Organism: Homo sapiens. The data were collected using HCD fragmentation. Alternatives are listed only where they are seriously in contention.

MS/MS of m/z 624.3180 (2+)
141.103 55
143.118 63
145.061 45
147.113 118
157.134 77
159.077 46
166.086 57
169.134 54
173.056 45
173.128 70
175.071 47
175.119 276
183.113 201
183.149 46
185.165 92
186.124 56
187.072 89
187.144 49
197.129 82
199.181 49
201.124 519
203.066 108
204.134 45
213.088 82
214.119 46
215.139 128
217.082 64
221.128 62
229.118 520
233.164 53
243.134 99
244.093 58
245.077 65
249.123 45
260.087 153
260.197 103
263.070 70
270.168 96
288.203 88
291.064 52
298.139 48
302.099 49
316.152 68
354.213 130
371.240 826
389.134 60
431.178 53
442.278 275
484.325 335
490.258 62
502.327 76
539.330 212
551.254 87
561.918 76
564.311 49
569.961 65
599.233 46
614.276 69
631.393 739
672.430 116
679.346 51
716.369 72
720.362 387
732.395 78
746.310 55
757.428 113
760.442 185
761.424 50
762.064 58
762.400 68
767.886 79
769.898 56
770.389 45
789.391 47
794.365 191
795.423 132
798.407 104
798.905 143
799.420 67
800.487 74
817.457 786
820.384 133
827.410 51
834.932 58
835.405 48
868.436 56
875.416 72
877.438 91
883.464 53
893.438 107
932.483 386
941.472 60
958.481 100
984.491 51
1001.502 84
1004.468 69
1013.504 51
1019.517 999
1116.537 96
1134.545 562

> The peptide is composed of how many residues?
11 amino acid residues.

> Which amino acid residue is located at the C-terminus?
Arginine (R)

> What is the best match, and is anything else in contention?
LDSDGEFLPVR
Probability correct: 0.99

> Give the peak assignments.
175.119 = y1, 371.240 = y3, 484.325 = y4, 631.393 = y5, 760.442 = y6, 817.457 = y7, 932.483 = y8, 1019.517 = y9, 1134.545 = y10, 229.118 = b2, 316.152 = b3, 431.178 = b4, 354.213 = y3-NH3, 1001.502 = y9-H2O, 1116.537 = y10-H2O, 298.139 = b3-H2O, 599.233 = b6-H2O, 201.124 = a2, 145.061 = DG-CO internal, 159.077 = GE-CO internal, 169.134 = PV-CO internal, 173.056 = DG internal, 175.071 = DS-CO internal, 187.072 = GE internal, 197.129 = PV internal, 203.066 = DS internal, 260.087 = SDG internal, 302.099 = DGE internal, 389.134 = SDGE internal

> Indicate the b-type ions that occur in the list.
b2, b3 and b4.

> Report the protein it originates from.
FAST kinase domain-containing protein 4 (TBRG4, Q969Z0), residues 528 to 538.

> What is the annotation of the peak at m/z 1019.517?
The m/z 1019.517 peak is y9, meaning the last 9 residues (SDGEFLPVR), charge 1+.